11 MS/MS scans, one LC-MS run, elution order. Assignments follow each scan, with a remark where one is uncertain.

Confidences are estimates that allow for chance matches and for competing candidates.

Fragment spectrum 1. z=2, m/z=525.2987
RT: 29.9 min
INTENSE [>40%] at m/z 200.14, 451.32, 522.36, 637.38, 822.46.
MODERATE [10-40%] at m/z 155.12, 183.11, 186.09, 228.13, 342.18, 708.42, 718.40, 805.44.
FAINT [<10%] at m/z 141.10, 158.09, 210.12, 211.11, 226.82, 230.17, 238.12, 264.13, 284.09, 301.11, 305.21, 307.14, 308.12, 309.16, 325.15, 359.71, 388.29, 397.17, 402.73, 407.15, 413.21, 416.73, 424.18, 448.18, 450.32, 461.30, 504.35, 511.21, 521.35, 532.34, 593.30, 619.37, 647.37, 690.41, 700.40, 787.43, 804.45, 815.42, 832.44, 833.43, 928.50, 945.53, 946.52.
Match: NINADAK[+304.2071] (prob. 99%)
What each peak is: 451.32 -> y1, 522.36 -> y2, 637.38 -> y3, 708.42 -> y4, 822.46 -> y5, 228.13 -> b2, 342.18 -> b3, 413.21 -> b4, 504.35 -> y2-18, 619.37 -> y3-18, 690.41 -> y4-18, 804.45 -> y5-18, 805.44 -> y5-17, 402.73 -> y5-18^2, 210.12 -> b2-18, 211.11 -> b2-17, 325.15 -> b3-17, 511.21 -> b5-17, 200.14 -> a2, 158.09 -> internal NA-28, 186.09 -> internal NA, 301.11 -> internal NAD, 305.21 -> whole tag

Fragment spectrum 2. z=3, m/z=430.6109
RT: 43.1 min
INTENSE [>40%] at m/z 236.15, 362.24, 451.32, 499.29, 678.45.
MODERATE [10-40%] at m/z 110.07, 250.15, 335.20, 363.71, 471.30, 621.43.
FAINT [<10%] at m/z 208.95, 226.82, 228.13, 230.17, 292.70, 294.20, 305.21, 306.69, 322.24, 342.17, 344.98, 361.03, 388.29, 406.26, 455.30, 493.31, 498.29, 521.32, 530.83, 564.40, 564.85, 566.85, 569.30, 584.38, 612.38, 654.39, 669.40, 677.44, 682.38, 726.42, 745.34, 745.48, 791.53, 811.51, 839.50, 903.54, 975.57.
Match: [+304.2071]-GHIGGIK[+304.2071] (prob. 99%)
What each peak is: 451.32 -> y1, 564.40 -> y2, 621.43 -> y3, 678.45 -> y4, 791.53 -> y5, 362.24 -> b1, 499.29 -> b2, 250.15 -> b2^2, 612.38 -> b3, 306.69 -> b3^2, 669.40 -> b4, 335.20 -> b4^2, 726.42 -> b5, 363.71 -> b5^2, 839.50 -> b6, 471.30 -> a2, 584.38 -> a3, 811.51 -> a6, 228.13 -> internal IGG, 110.07 -> immonium H, 305.21 -> whole tag

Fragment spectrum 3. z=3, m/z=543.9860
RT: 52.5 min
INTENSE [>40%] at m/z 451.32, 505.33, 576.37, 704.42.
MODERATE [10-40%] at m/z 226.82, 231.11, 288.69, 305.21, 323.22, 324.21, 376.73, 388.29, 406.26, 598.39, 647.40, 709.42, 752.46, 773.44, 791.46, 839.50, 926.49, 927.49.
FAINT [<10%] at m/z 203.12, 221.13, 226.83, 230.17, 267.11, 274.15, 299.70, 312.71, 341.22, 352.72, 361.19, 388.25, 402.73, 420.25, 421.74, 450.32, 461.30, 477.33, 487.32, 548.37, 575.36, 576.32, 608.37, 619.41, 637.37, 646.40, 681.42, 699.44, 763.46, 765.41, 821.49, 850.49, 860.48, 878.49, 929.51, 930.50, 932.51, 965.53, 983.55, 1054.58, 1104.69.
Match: [+304.2071]-TVAAGSSAT[-18.0106]FK[+304.2071] (prob. 85%)
What each peak is: 451.32 -> y1, 598.39 -> y2, 299.70 -> y2^2, 681.42 -> y3, 341.22 -> y3^2, 752.46 -> y4, 376.73 -> y4^2, 839.50 -> y5, 420.25 -> y5^2, 983.55 -> y7, 1054.58 -> y8, 406.26 -> b1, 505.33 -> b2, 576.37 -> b3, 647.40 -> b4, 704.42 -> b5, 791.46 -> b6, 878.49 -> b7, 821.49 -> y5-18, 965.53 -> y7-18, 487.32 -> b2-18, 773.44 -> b6-18, 860.48 -> b7-18, 477.33 -> a2, 548.37 -> a3, 619.41 -> a4, 763.46 -> a6, 850.49 -> a7, 203.12 -> internal T[-18.0106]F-28, 231.11 -> internal T[-18.0106]F, 305.21 -> whole tag

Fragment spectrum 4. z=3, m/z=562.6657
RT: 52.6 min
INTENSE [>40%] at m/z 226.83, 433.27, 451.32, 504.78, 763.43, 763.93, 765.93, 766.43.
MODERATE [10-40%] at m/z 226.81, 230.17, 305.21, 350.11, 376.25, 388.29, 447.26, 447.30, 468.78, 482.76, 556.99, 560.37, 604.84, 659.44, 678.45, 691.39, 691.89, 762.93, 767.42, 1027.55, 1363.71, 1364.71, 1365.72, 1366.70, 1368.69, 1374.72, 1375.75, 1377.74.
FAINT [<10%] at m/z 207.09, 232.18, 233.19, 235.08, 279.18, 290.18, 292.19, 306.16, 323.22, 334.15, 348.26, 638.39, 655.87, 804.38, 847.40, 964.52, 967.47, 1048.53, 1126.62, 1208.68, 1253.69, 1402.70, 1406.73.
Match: [+304.2071]-AALVD[-18.0106]HDNIK[+304.2071] (prob. 80%); alternatively [+304.2071]-AALVDHD[-18.0106]NIK[+304.2071] (prob. 5%)
These differ only in where the modification sits.
What each peak is (first sequence): 451.32 -> y1, 678.45 -> y3, 1027.55 -> y6, 1126.62 -> y7, 655.87 -> y9^2, 376.25 -> b1, 560.37 -> b3, 659.44 -> b4, 447.26 -> b6^2, 504.78 -> b7^2, 348.26 -> a1, 556.99 -> precursor-17^3, 334.15 -> internal VD[-18.0106]H, 350.11 -> internal D[-18.0106]HD, 305.21 -> whole tag

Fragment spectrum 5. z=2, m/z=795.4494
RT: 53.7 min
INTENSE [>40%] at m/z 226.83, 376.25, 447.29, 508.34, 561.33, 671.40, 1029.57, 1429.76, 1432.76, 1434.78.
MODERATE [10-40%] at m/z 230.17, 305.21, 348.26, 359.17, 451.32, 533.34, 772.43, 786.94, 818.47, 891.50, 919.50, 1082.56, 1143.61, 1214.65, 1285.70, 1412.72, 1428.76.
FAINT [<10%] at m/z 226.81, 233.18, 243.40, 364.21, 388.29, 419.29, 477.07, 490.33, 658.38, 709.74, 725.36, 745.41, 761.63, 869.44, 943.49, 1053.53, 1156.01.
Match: [+304.2071]-AANPNFYGK[+304.2071] (prob. 99%)
What each peak is: 451.32 -> y1, 508.34 -> y2, 671.40 -> y3, 818.47 -> y4, 1029.57 -> y6, 1143.61 -> y7, 1214.65 -> y8, 376.25 -> b1, 447.29 -> b2, 561.33 -> b3, 658.38 -> b4, 772.43 -> b5, 919.50 -> b6, 1082.56 -> b7, 490.33 -> y2-18, 348.26 -> a1, 419.29 -> a2, 533.34 -> a3, 891.50 -> a6, 786.94 -> precursor-17^2, 359.17 -> internal PNF, 305.21 -> whole tag

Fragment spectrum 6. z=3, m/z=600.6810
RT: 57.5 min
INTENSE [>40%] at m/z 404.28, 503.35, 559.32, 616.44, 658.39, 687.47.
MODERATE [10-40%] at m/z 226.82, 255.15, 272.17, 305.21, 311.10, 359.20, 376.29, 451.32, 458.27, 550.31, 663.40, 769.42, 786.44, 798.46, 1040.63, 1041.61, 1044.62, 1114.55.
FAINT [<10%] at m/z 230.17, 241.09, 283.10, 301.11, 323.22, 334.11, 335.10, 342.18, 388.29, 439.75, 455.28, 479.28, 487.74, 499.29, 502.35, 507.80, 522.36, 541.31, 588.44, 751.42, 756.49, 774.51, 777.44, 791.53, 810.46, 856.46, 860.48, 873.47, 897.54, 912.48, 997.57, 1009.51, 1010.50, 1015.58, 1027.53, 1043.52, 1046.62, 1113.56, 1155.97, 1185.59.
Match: [+304.2071]-VVLASNGS[-18.0106]QVTVSPR (prob. 50%); alternatively [+304.2071]-VVLAS[-18.0106]NGSQVTVSPR (prob. 5%)
These differ only in where the modification sits.
What each peak is (first sequence): 272.17 -> y2, 359.20 -> y3, 458.27 -> y4, 559.32 -> y5, 658.39 -> y6, 786.44 -> y7, 912.48 -> y9, 1113.56 -> y11, 404.28 -> b1, 503.35 -> b2, 616.44 -> b3, 687.47 -> b4, 774.51 -> b5, 255.15 -> y2-17, 342.18 -> y3-17, 541.31 -> y5-18, 769.42 -> y7-17, 1009.51 -> y10-17, 756.49 -> b5-18, 997.57 -> b8-17, 376.29 -> a1, 588.44 -> a3, 241.09 -> internal NGS[-18.0106], 305.21 -> whole tag

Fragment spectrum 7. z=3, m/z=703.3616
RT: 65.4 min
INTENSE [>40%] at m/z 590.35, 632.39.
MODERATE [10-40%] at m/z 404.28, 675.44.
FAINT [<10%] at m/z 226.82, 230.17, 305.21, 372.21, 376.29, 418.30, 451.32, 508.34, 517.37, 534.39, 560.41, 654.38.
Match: [+304.2071]-TTFFDNGFNDHGK[+304.2071] (prob. 65%)
What each peak is: 451.32 -> y1, 508.34 -> y2, 654.38 -> b3, 305.21 -> whole tag

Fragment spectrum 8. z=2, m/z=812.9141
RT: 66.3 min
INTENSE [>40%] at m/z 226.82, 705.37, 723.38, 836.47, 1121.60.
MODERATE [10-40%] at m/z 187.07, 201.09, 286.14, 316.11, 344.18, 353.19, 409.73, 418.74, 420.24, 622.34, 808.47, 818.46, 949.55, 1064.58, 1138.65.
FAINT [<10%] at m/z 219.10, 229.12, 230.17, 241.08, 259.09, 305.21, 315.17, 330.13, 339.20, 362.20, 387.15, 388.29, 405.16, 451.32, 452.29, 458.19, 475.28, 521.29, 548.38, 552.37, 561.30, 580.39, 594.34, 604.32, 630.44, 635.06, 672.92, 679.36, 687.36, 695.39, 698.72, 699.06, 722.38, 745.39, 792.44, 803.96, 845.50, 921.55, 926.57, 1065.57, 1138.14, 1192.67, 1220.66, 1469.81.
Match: [+304.2071]-DTTTIIDGVGEEA (prob. 99%)
What each peak is: 219.10 -> y2, 405.16 -> y4, 420.24 -> b1, 521.29 -> b2, 622.34 -> b3, 723.38 -> b4, 836.47 -> b5, 949.55 -> b6, 1064.58 -> b7, 1121.60 -> b8, 1220.66 -> b9, 201.09 -> y2-18, 330.13 -> y3-18, 387.15 -> y4-18, 604.32 -> b3-18, 705.37 -> b4-18, 818.46 -> b5-18, 594.34 -> a3, 695.39 -> a4, 808.47 -> a5, 921.55 -> a6, 1192.67 -> a9, 187.07 -> internal GE, 229.12 -> internal ID, 241.08 -> internal EE-18, 259.09 -> internal EE, 286.14 -> internal IDG, 316.11 -> internal GEE, 305.21 -> whole tag

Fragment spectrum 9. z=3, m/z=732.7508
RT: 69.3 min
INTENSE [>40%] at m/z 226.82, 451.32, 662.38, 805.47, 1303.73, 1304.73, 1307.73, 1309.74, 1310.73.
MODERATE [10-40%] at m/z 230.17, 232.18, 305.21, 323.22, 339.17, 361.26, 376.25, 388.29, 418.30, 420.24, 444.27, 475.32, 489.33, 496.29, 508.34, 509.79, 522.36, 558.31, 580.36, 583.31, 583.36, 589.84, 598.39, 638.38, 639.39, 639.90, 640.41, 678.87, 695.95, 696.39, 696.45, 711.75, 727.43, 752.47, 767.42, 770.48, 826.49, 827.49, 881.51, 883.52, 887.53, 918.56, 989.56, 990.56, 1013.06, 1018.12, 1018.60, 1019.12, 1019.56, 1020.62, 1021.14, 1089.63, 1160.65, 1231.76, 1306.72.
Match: [+304.2071]-RVPETMPP[+15.9949]QLFEK[+304.2071] (prob. 65%)
What each peak is: 451.32 -> y1, 580.36 -> y2, 727.43 -> y3, 589.84 -> y7^2, 887.53 -> b5, 444.27 -> b5^2, 509.79 -> b6^2, 558.31 -> b7^2, 678.87 -> b9^2, 1160.65 -> y7-18, 640.41 -> b3-17, 305.21 -> whole tag

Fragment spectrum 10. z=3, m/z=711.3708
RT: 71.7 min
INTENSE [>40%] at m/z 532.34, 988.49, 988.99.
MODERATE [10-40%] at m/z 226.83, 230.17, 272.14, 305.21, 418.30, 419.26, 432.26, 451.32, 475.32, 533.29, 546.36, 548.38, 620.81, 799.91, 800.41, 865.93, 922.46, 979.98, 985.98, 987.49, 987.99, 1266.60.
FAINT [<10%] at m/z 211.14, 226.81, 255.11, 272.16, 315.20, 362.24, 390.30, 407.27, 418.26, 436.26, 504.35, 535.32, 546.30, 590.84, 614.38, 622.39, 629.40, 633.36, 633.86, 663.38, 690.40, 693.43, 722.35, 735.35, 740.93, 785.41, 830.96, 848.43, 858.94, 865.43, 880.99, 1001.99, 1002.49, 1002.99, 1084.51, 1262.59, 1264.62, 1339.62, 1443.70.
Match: [+304.2071]-MVQLDRYSVSDMINR isolated at M+1 (prob. 99%)
What each peak is: 533.29 -> y4, 735.35 -> y6, 1084.51 -> y9, 620.81 -> y10^2, 848.43 -> y14^2, 436.26 -> b1, 535.32 -> b2, 663.38 -> b3, 799.91 -> b11^2, 865.43 -> b12^2, 272.14 -> y2-17, 305.21 -> whole tag, 800.41 -> b11^2+i, 865.93 -> b12^2+i

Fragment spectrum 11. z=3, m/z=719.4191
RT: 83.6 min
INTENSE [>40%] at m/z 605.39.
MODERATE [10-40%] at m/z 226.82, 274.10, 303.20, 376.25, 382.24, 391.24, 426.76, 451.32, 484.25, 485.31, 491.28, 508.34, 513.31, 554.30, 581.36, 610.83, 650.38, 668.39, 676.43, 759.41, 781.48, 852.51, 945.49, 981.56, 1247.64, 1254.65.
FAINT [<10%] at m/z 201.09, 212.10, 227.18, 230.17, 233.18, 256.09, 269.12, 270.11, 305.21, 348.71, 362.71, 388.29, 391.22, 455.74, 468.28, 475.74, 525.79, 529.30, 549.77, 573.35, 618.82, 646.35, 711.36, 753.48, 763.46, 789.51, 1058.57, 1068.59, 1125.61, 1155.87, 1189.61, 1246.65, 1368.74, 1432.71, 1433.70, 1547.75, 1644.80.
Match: [+304.2071]-YLSIAESGELLAPGK[+304.2071] (prob. 99%)
What each peak is: 451.32 -> y1, 508.34 -> y2, 605.39 -> y3, 303.20 -> y3^2, 676.43 -> y4, 789.51 -> y5, 468.28 -> b1, 581.36 -> b2, 668.39 -> b3, 781.48 -> b4, 852.51 -> b5, 981.56 -> b6, 1068.59 -> b7, 1125.61 -> b8, 1254.65 -> b9, 650.38 -> b3-18, 763.46 -> b4-18, 753.48 -> a4, 201.09 -> internal AE, 227.18 -> internal LL, 256.09 -> internal ESG-18, 274.10 -> internal ESG, 305.21 -> whole tag

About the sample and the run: The peptides result from digestion with trypsin. The instrument in this experiment was Orbitrap Fusion Lumos.